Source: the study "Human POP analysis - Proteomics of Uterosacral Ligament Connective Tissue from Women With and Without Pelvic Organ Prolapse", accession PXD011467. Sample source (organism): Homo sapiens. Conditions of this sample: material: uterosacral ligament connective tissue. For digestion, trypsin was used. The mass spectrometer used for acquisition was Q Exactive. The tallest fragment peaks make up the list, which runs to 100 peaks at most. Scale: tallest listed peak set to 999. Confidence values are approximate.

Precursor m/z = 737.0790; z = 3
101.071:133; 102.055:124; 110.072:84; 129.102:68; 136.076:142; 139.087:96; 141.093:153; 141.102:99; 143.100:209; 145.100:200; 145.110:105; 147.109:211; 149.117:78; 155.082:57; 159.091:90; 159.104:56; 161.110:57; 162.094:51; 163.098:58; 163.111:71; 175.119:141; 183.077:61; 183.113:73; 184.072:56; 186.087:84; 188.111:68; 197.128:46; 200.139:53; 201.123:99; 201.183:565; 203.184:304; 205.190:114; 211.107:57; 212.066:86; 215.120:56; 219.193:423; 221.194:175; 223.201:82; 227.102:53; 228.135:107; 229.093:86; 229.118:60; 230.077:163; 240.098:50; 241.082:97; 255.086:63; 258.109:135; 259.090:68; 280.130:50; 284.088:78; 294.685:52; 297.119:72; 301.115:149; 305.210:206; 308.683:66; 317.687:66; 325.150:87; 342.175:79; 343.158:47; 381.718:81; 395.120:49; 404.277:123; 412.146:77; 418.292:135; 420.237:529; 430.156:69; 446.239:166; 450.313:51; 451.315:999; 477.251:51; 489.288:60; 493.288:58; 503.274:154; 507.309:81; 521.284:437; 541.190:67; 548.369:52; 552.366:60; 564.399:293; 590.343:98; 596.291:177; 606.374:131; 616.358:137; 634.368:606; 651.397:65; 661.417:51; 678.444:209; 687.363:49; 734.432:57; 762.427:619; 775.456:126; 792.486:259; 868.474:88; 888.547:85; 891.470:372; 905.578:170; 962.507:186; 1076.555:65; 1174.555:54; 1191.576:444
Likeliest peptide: (itraq8)-DTLQEANDILNNLK(itraq8)
How sure: 99%
Other possibilities: none
PTMs: an iTRAQ 8-plex tag on the N-terminus and an iTRAQ 8-plex tag on K14
Elemental formula: C81[13C]14H161N25[15N]2O32
Calculated monoisotopic mass: 2208.2211 Da
Mass error: -2.7 ppm
Matched intensity: 54%
Protein: Laminin subunit gamma-1 (LAMC1, P11047)
Protein positions: 1358-1371
Organism: Homo sapiens
Neutral mass: 2208.215 Da
Labelled peaks:
101.071,imm Q
102.055,imm E
186.087,internal AN
200.139,internal LN-CO
201.123,internal DI-CO
228.135,internal LN
229.093,internal NN
229.118,internal DI
230.077,internal ND
240.098,internal QE-H2O
258.109,internal QE
301.115,internal AND
305.210,intact tag
342.175,internal LNN
343.158,internal NDI
420.237,b1+
430.156,internal EAND
451.315,y1+
493.288,a2+
503.274,b2-H2O+
521.284,b2+
564.399,y2+
606.374,a3+
616.358,b3-H2O+
634.368,b3+
661.417,y3-NH3+
678.444,y3+
734.432,a4+
762.427,b4+
775.456,y4-NH3+
792.486,y4+
888.547,y5-NH3+
891.470,b5+
905.578,y5+
962.507,b6+
1076.555,b7+
1174.555,b8-NH3+
1191.576,b8+